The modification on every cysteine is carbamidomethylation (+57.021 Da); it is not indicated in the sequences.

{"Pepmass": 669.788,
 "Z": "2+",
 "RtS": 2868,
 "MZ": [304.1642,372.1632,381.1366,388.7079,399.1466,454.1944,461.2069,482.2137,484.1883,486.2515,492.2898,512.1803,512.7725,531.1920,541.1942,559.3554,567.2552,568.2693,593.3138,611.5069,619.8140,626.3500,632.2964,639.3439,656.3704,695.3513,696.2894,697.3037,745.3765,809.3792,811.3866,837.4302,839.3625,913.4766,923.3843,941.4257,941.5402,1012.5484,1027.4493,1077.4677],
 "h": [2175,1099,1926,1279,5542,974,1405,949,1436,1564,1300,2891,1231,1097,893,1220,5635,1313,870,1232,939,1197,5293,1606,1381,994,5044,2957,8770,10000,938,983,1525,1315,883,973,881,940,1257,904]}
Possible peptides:
1) [Gln->pyro-Glu]-QAESMLESM[Oxidation]ASR (90%)
Mods: cyclisation to pyroglutamate on the N-terminus and oxidation on M9 | Chemical formula: C52H87N15O22S2 | Calculated monoisotopic mass: 1337.5592 Da | Cleavages seen: 5 of 11 | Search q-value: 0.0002 | Source protein: Protein YciE (yciE, P21363) | Organism: Escherichia coli | Precursor neutral mass: 1337.561 Da | Residues whose order the peaks leave open: Q1-E3, S8-R12
Assigned peaks:
567.2552,y5
696.2894,y6
809.3792,y7
1027.4493,y9
399.1466,b4
632.2964,y6-CH4SO
745.3765,y7-CH4SO
923.3843,y8-NH3
381.1366,b4-H2O
512.1803,b5-H2O
461.2069,int ESML

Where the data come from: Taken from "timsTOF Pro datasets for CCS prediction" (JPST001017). The sample was sourced from Escherichia coli. Recorded for this sample: run type: fraction series; extract: tryptic digest, SCX StageTip fractionation; fraction: SCX fraction 2. The enzyme used for digestion was trypsin. Instrument = timsTOF Pro.